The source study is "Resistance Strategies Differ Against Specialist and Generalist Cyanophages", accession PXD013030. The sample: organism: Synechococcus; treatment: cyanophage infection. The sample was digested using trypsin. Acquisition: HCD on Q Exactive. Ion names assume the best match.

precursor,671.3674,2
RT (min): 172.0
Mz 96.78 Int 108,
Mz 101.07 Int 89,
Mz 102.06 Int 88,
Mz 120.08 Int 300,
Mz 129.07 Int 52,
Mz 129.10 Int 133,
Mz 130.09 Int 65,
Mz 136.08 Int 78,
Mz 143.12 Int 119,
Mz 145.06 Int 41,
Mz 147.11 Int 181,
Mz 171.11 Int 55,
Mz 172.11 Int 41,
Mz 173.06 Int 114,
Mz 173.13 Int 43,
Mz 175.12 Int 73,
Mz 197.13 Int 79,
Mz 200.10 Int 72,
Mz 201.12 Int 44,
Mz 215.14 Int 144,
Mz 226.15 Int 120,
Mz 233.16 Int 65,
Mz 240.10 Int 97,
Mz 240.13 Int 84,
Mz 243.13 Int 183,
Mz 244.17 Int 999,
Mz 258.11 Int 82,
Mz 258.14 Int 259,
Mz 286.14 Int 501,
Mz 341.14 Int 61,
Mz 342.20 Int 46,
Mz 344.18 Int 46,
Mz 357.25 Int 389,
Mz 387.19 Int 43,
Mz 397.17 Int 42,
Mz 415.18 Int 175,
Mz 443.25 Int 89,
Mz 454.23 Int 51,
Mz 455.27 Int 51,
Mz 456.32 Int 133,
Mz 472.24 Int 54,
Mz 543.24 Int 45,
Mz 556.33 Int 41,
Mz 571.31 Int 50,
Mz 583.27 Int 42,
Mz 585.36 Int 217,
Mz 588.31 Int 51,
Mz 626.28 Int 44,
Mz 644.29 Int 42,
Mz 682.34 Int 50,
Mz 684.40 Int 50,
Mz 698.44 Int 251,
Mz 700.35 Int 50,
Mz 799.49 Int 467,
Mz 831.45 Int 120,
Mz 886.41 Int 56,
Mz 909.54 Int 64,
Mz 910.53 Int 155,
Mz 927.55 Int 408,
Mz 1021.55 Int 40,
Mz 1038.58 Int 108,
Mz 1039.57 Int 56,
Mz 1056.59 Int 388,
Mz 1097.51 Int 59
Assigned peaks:
147.11 y1 +K
244.17 y2 +P
357.25 y3 +L
456.32 y4 +V
585.36 y5 +E
698.44 y6 +L
799.49 y7 +T
927.55 y8 +Q
1056.59 y9 +E
173.06 b2 +DG
286.14 b3 +L
415.18 b4 +E
543.24 b5 +Q
644.29 b6 +T
886.41 b8 +LE
129.10 y1-H2O
130.09 y1-NH3
226.15 y2-H2O
909.54 y8-H2O
910.53 y8-NH3
455.27 y8-H2O 2+
1038.58 y9-H2O
1039.57 y9-NH3
397.17 b4-H2O
626.28 b6-H2O
145.06 a2
258.14 a3
387.19 a4
143.12 int. GL-CO
171.11 int. GL
197.13 int. TL-H2O
215.14 int. TL
240.10 int. EQ-H2O
243.13 int. LE
258.11 int. EQ
342.20 int. LEV
344.18 int. TLE
443.25 int. TLEV
472.24 int. LEQT
101.07 imm(Q)
102.06 imm(E)
Sequence: DGLEQTLEVLPK
Confidence in the match: 99%
Other candidates: n/a
Modifications: none | Mass error: +1.1 ppm | Share of listed intensity explained: 81% | Bonds covered: 10 of 11 | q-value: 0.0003 | Precursor neutral mass: 1340.720 Da | Stretches of unproven order: D1-G2